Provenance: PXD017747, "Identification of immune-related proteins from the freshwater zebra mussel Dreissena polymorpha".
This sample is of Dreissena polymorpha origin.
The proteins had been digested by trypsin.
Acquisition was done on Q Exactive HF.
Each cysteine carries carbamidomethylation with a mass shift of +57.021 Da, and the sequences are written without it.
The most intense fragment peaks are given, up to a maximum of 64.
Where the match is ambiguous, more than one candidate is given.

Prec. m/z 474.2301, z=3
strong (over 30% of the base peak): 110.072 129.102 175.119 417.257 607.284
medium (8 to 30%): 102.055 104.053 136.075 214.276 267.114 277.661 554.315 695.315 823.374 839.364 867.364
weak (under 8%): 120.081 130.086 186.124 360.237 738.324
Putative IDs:
* SRFTDMEHGGKR (confidence 99%)
Modified residues: none
Calculated monoisotopic mass: 1419.6677 Da
Mass error: +0.5 ppm
Intensity explained: 63%
Bonds covered: 6 of 11
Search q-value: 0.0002
Neutral mass: 1419.668 Da
Assignments: imm(E) at 102.055, imm(M) at 104.053, imm(H) at 110.072, imm(F) at 120.081, y1 at 175.119, internal GK at 186.124, y5(2+) at 277.661, y3 at 360.237, y4 at 417.257, y5 at 554.315, b5 at 607.284, b6 at 738.324, b7 at 867.364